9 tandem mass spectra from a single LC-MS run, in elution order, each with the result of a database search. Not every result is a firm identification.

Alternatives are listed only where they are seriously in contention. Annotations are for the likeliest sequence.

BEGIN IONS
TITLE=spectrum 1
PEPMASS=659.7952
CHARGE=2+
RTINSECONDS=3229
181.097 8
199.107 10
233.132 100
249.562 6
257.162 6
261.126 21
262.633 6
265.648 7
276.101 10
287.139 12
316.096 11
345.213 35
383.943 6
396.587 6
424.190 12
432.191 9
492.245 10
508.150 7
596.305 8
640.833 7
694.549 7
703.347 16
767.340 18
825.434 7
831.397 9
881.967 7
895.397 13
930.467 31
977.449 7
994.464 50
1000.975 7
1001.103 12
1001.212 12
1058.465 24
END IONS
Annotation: y3 +PTK at 345.21 | y6 +M(diox)QM at 767.34 | y7 +Q at 895.40 | y8 +Y at 1058.47 | b2 +M(ox)I at 261.13 | b3 +Y at 424.19 | a2 at 233.13 | internal PT-H2O at 181.10 | internal PT at 199.11
Candidate: M(ox)IYQM(diox)QMPTK
Assignment confidence: 25%
Other possibilities: M(ox)IYQMQM(diox)PTK - 10%
Same sequence; the site is what is uncertain.

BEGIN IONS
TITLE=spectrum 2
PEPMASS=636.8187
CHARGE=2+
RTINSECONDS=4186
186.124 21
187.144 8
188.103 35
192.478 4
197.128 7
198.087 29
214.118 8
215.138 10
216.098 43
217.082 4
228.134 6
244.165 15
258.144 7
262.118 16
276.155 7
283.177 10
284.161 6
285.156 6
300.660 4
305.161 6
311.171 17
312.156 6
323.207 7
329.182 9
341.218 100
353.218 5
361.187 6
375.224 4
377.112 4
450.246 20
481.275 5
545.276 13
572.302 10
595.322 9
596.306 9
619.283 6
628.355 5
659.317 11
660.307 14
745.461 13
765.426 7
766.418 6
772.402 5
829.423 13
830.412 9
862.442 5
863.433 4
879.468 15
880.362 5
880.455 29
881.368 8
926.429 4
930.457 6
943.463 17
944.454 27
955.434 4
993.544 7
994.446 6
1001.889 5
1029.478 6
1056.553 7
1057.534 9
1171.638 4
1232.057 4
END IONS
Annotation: y2 +PK at 244.17 | y3 +P at 341.22 | y5 +GM(ox) at 545.28 | y6 +N at 659.32 | y7 +L at 772.40 | y8 +G at 829.42 | y9 +N(deam) at 944.45 | y10 +I at 1057.53 | b2 +NT at 216.10 | b3 +I at 329.18 | y3-H2O at 323.21 | y5-CH4SO at 481.28 | y6-CH4SO at 595.32 | y8-CH4SO at 765.43 | y9-CH4SO at 880.46 | b2-H2O at 198.09 | b3-H2O at 311.17 | b3-NH3 at 312.16 | b6-H2O at 596.31 | a2 at 188.10 | internal TI-CO at 187.14 | internal TI-H2O at 197.13 | internal TI at 215.14 | internal LN at 228.13 | internal GLN at 285.16
Candidate: NTIN(deam)GLNGM(ox)PPK
Assignment confidence: 85%
Other possibilities: NTINGLNGM(ox)PPK selected as M+1 - 10%
A deamidated peptide is hard to tell from a heavier isotope of the unmodified one.
Elemental formula: C53H89N15O19S | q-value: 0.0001 | Protein: Cytochrome c-555, membrane-bound (CT0073, Q8KG95) | Order not shown by the fragments: N1-T2, G8-M9, P11-K12

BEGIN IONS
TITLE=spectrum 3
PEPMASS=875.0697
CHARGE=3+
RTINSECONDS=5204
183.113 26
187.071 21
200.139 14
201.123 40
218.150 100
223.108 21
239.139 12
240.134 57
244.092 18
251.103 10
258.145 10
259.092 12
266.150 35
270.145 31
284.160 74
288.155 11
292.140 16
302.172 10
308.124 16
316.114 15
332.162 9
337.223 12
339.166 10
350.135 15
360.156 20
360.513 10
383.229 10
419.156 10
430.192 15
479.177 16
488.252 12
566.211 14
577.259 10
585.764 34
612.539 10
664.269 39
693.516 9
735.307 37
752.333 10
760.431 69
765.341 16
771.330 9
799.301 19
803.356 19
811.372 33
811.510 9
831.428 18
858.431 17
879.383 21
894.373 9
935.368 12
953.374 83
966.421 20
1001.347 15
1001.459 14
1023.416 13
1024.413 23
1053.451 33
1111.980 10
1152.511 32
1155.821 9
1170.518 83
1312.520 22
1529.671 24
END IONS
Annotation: y2 +AK at 218.15 | y6 at 765.34 | y7 +N at 879.38 | y10 +PGH at 1170.52 | y10 2+ at 585.76 | y13 +PFD at 1529.67 | y19 2+ at 1111.98 | b2 +LS at 201.12 | b3 +T at 302.17 | y2-H2O at 200.14 | y10-H2O at 1152.51 | b2-H2O at 183.11 | b3-H2O at 284.16 | b4-H2O at 383.23 | internal STV-H2O at 270.15 | internal STV at 288.16 | internal PGH at 292.14 | internal SYG at 308.12 | internal GEE at 316.11 | internal YGE at 350.14 | internal PFD at 360.16 | internal EAW(diox) at 419.16 | internal YGEE at 479.18 | internal KPFD at 488.25 | internal PGHNEE at 664.27
Candidate: LSTVSYGEEKPFDPGHNEEAW(diox)AK
Assignment confidence: 35%

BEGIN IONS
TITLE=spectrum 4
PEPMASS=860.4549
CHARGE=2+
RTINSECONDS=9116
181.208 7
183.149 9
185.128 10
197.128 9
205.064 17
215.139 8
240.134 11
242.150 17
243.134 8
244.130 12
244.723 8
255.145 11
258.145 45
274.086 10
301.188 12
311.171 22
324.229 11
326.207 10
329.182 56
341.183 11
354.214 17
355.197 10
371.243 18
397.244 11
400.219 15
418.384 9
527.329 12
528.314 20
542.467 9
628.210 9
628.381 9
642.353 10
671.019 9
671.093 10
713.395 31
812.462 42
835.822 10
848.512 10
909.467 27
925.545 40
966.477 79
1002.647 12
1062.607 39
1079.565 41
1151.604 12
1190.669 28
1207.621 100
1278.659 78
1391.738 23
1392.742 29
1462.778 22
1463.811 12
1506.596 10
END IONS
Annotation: y3 +PVR at 371.24 | y8 at 966.48 | y9 +L at 1079.57 | y11 +GA at 1207.62 | y12 +A at 1278.66 | y13 +L at 1391.74 | y14 +A at 1462.78 | b3 +SGI at 258.15 | b4 +A at 329.18 | y3-NH3 at 354.21 | b3-H2O at 240.13 | b4-H2O at 311.17 | a4 at 301.19 | internal IA at 185.13 | internal PV at 197.13 | internal GIA at 242.15 | y13 M+1 at 1392.74
Candidate: SGIALAGALGYNFNPVR
Assignment confidence: 90%
Elemental formula: C78H122N22O22 | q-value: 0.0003 | Protein: Hemagglutinin-related protein (CT0068, Q8KGA0) | Termini: one end was not made by the enzyme | Order not shown by the fragments: S1-I3, G7-A8, G10-N14, P15-R17

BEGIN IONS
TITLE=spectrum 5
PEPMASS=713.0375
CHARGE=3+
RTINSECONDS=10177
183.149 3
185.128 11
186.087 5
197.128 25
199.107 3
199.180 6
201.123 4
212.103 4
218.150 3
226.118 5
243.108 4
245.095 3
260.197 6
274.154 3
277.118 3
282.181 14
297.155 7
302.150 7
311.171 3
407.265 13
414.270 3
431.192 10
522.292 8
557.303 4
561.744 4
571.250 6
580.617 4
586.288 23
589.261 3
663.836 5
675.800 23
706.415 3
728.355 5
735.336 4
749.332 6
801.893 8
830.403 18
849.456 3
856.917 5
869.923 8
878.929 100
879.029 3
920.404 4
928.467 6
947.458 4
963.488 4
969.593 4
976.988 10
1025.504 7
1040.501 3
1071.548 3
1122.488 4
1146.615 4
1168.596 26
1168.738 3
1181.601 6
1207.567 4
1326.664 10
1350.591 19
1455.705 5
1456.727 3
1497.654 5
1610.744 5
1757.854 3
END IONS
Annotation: -
Candidate: unidentified

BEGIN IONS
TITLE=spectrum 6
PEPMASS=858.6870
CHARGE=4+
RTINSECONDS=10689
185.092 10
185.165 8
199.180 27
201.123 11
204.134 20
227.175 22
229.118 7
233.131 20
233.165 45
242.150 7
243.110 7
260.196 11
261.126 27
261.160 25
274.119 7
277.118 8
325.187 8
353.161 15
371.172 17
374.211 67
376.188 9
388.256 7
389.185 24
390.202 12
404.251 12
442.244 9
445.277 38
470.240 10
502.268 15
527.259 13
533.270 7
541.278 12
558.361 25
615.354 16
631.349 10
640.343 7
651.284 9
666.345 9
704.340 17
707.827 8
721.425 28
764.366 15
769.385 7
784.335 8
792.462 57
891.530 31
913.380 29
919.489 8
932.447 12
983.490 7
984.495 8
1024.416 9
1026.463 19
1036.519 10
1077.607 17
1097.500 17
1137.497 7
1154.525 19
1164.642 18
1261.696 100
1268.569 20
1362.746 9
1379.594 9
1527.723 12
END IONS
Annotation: y2 +LK at 260.20 | y4 +GA at 388.26 | y5 +G at 445.28 | y6 +I at 558.36 | y7 +Y at 721.43 | y8 +A at 792.46 | y9 +V at 891.53 | y10 +W at 1077.61 | y11 +S at 1164.64 | y12 +P at 1261.70 | y12 2+ at 631.35 | y13 +T at 1362.75 | b2 +IL at 227.18 | b3 +M(ox) at 374.21 | b5 +IQ at 615.35 | b14 at 1527.72 | b14 2+ at 764.37 | a2 at 199.18 | internal PS at 185.09 | internal LM(ox)-CO at 233.13 | internal IQ at 242.15 | internal AGN at 243.11 | internal LM(ox) at 261.13 | internal SW at 274.12 | internal PSW-H2O at 353.16 | internal PSW at 371.17 | internal M(ox)IQ at 389.19 | internal PSWV at 470.24 | internal LM(ox)IQ at 502.27 | internal PSWVA at 541.28 | internal PSWVAY at 704.34
Candidate: ILM(ox)IQPNYHSGGAEIAGNWTPSWVAYIGGALK selected as M+1
Assignment confidence: 85%
Elemental formula: C158H236N40O44S | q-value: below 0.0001 | Protein: Magnesium-protoporphyrin IX monomethyl ester oxidative cyclase, 66 kDa subunit (bchE, H2VFK1) | Order not shown by the fragments: I4-Q5, P6-E14, I15-W19, G29-A30, L31-K32

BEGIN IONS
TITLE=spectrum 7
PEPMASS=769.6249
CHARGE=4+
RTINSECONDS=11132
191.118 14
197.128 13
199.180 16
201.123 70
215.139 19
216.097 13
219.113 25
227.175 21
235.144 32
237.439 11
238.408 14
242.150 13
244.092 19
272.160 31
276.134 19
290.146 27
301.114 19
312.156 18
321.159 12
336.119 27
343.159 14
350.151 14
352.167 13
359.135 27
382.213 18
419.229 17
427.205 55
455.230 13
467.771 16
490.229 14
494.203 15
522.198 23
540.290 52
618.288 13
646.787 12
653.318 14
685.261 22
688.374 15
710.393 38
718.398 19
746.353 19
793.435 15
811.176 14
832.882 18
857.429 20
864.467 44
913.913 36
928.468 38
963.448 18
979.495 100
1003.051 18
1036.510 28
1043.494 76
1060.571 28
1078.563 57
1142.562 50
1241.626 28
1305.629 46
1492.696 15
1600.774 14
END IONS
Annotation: y2 +DR at 290.15 | y3 +H at 427.21 | y4 +L at 540.29 | y6 +GI at 710.39 | y7 +M(ox) at 857.43 | y8 +A at 928.47 | y9 +D at 1043.49 | y10 +V at 1142.56 | y11 +Y at 1305.63 | y11 2+ at 653.32 | y12 2+ +W at 746.35 | y15 2+ +YGD at 913.91 | y16 2+ +V at 963.45 | b2 +TV at 201.12 | b3 +A at 272.16 | b4 +F at 419.23 | b10 at 1036.51 | y7-CH4SO at 793.44 | y8-CH4SO at 864.47 | y9-CH4SO at 979.50 | y10-CH4SO at 1078.56 | y11-CH4SO at 1241.63 | b7-H2O at 718.40 | internal AF-CO at 191.12 | internal IL-CO at 199.18 | internal DQ-CO at 216.10 | internal AF at 219.11 | internal IL at 227.18 | internal QL at 242.15 | internal DQ at 244.09 | internal GDQ at 301.11 | internal YGD at 336.12 | internal GLGD at 343.16 | internal WY at 350.15 | internal FFG at 352.17 | internal GDW at 359.14 | internal YGDW at 522.20
Candidate: TVAFFGLGDQLVYGDWYVDAM(ox)GILHDR selected as M+1
Assignment confidence: 99%
Elemental formula: C142H204N34O41S | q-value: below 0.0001 | Protein: Flavodoxin (fld, Q8KBP7) | Order not shown by the fragments: T1-V2, F5-Q10, Y13-D15, G22-I23, D26-R27

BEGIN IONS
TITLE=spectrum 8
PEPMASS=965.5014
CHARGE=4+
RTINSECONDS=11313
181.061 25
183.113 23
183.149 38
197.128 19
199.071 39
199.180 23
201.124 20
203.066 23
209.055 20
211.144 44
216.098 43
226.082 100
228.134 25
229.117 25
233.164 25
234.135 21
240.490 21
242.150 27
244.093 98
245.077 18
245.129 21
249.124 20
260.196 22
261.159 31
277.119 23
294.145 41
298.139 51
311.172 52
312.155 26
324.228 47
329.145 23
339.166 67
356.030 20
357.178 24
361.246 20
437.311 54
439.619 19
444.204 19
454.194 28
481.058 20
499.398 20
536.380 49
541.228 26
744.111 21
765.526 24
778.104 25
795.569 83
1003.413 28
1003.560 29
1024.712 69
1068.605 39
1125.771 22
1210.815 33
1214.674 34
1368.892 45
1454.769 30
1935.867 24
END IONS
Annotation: y2 +LK at 260.20 | y7 at 795.57 | y9 +TK at 1024.71 | y11 +SV at 1210.82 | y13 +SA at 1368.89 | b2 +EN at 244.09 | b3 +I at 357.18 | y18-H2O 2+ at 1003.56 | b2-H2O at 226.08 | b3-H2O at 339.17 | b4-H2O at 454.19 | b5-H2O at 541.23 | a2 at 216.10 | internal PIL at 324.23 | internal PILL at 437.31 | internal PILLV at 536.38
Candidate: ENIDSIQSELDFEKWYDEFTSASVTKPILLVLK selected as M+1
Assignment confidence: 60%

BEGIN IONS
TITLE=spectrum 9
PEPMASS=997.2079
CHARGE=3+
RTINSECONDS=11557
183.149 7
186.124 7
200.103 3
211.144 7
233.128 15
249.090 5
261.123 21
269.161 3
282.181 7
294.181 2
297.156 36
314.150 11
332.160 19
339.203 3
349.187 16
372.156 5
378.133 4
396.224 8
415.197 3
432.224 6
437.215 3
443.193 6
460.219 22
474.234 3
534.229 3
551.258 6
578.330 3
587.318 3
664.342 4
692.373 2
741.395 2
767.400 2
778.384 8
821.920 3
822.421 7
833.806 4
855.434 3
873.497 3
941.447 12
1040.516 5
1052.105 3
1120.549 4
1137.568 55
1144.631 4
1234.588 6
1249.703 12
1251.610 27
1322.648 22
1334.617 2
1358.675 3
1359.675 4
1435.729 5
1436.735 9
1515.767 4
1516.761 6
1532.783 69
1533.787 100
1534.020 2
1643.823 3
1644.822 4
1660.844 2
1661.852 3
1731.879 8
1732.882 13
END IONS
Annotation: y3 +SSR at 349.19 | y15 2+ at 873.50 | y20 2+ at 1144.63 | y22 2+ +PL at 1249.70 | b2 +M(ox)T at 249.09 | b3 +E at 378.13
Candidate: M(ox)TELPLGELKDFLQSLRPSEILISSR selected as M+1
Assignment confidence: 60%

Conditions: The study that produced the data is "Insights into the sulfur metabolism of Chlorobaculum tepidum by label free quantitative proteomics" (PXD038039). In terms of species, the sample is from Chlorobaculum tepidum TLS. Lysis in S-TRAP buffer, TCEP/IAA, S-TRAP digestion, C18 desalting; nanoLC (C18, 45 min gradient for globules, 180 min for cells) on Orbitrap Fusion Lumos, DDA, HCD. Conditions of this sample: material: whole cell lysate; time: 40 hours post incubation. Cleaved with trypsin. Fragmentation = HCD.